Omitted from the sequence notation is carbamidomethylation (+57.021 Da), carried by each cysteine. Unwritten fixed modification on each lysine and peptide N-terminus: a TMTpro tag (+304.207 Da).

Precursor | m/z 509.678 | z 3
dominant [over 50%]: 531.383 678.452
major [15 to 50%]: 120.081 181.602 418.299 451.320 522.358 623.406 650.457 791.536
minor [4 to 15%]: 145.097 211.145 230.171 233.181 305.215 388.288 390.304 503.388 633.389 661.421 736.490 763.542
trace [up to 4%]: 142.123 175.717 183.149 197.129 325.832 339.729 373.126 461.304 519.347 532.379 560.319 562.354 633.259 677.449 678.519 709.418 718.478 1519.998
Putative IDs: {"LLFILTAK": "confident"}
PTMs: only the fixed ones
Calculated mass: 1526.0093 Da
Share of listed intensity explained: 80%
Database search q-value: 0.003
Protein: DNA damage-binding protein 1 (Ddb1, Q3U1J4)
Protein's organism: Mus musculus
Neutral mass: 1526.012 Da
Peak identities:
451.320 → y1
522.358 → y2
623.406 → y3
736.490 → y4
418.299 → b1
531.383 → b2
678.452 → b3
791.536 → b4
718.478 → y4-H2O
390.304 → a1
503.388 → a2
650.457 → a3
763.542 → a4
120.081 → imm. F
305.215 → cleaved tag

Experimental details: Sample source (organism): Mus musculus. Experimental condition: multiplex: pooled TMTpro-16plex channels of mixed experimental conditions. Enzymatic digestion was performed using trypsin. Fragment spectra were generated by HCD and measured on Orbitrap Eclipse.